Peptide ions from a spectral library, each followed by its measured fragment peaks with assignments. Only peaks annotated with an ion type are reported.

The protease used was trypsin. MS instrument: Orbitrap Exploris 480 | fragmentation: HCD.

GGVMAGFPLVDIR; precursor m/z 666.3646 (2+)
1. mz 104.054 intens 12 = immonium M
2. mz 120.082 intens 4 = immonium F
3. mz 175.092 intens 3 = internal MA-28
4. mz 175.120 intens 6 = y1
5. mz 186.125 intens 6 = a3
6. mz 203.086 intens 5 = internal MA
7. mz 211.145 intens 2 = internal PL
8. mz 214.120 intens 38 = b3
9. mz 231.118 intens 2 = internal VM
10. mz 260.109 intens 7 = internal MAG
11. mz 288.205 intens 42 = y2
12. mz 345.161 intens 6 = b4
13. mz 356.724 intens 5 = y6^2
14. mz 388.205 intens 12 = a5
15. mz 403.232 intens 6 = y3
16. mz 407.179 intens 2 = internal MAGF
17. mz 416.199 intens 5 = b5
18. mz 425.243 intens 3 = internal PLVD
19. mz 445.227 intens 6 = a6
20. mz 473.216 intens 2 = b6
21. mz 502.305 intens 3 = y4
22. mz 592.293 intens 6 = a7
23. mz 602.280 intens 5 = b7-18
24. mz 615.385 intens 4 = y5
25. mz 620.286 intens 2 = b7
26. mz 712.439 intens 100 = y6
27. mz 859.508 intens 20 = y7
28. mz 916.531 intens 89 = y8
29. mz 987.567 intens 64 = y9
30. mz 1118.614 intens 19 = y10
Est. probability: 99%

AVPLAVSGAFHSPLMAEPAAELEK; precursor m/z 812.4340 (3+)
1. mz 102.055 intens 15 = immonium E
2. mz 110.073 intens 22 = immonium H
3. mz 120.081 intens 24 = immonium F
4. mz 129.103 intens 46 = y1-18
5. mz 130.087 intens 13 = y1-17
6. mz 143.119 intens 49 = a2
7. mz 147.114 intens 24 = y1
8. mz 171.114 intens 24 = b2
9. mz 282.183 intens 64 = internal PLA
10. mz 379.211 intens 23 = y7^2
11. mz 381.252 intens 27 = b4
12. mz 589.328 intens 32 = y5
13. mz 649.845 intens 17 = y12^2
14. mz 650.343 intens 18 = y12^2 13C
15. mz 757.414 intens 100 = y7
16. mz 886.466 intens 20 = y8
17. mz 890.459 intens 12 = y17-18^2
18. mz 942.960 intens 41 = y18^2
19. mz 957.495 intens 26 = y9
20. mz 992.514 intens 20 = y19^2
21. mz 993.013 intens 43 = y19^2 13C
22. mz 1028.028 intens 69 = y20^2
23. mz 1084.573 intens 25 = y21^2
24. mz 1088.529 intens 17 = y10
25. mz 1133.089 intens 21 = y22^2
26. mz 1201.630 intens 11 = y11
27. mz 1298.655 intens 56 = y12
28. mz 1385.696 intens 25 = y13
Est. probability: 99%

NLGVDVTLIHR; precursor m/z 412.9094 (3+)
1. mz 110.072 intens 19 = immonium H
2. mz 175.120 intens 63 = y1
3. mz 200.141 intens 100 = a2
4. mz 228.136 intens 27 = b2
5. mz 269.678 intens 9 = y4^2
6. mz 272.125 intens 41 = internal GVD
7. mz 312.180 intens 41 = y2
8. mz 320.199 intens 12 = y5^2
9. mz 369.739 intens 7 = y6^2
10. mz 425.264 intens 68 = y3
11. mz 427.252 intens 17 = y7^2
12. mz 505.298 intens 14 = y9^2
13. mz 538.349 intens 56 = y4
14. mz 639.396 intens 100 = y5
15. mz 738.462 intens 26 = y6
16. mz 853.494 intens 72 = y7
Est. probability: 99%

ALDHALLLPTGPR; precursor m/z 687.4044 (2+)
1. mz 110.072 intens 39 = immonium H
2. mz 157.135 intens 15 = a2
3. mz 175.121 intens 13 = y1
4. mz 209.106 intens 17 = internal HA
5. mz 225.101 intens 9 = internal DH-28
6. mz 229.120 intens 18 = internal LD
7. mz 253.095 intens 17 = internal DH
8. mz 409.224 intens 26 = a4
9. mz 437.217 intens 33 = b4
10. mz 480.260 intens 25 = a5
11. mz 508.255 intens 60 = b5
12. mz 527.297 intens 61 = y5
13. mz 537.828 intens 45 = y10^2
14. mz 595.345 intens 9 = y11^2
15. mz 621.344 intens 36 = b6
16. mz 640.383 intens 49 = y6
17. mz 678.896 intens 9 = precursor-17^2
18. mz 734.421 intens 29 = b7
19. mz 753.467 intens 77 = y7
20. mz 847.506 intens 20 = b8
21. mz 866.552 intens 100 = y8
22. mz 937.590 intens 97 = y9
23. mz 1074.650 intens 15 = y10
Est. probability: 99%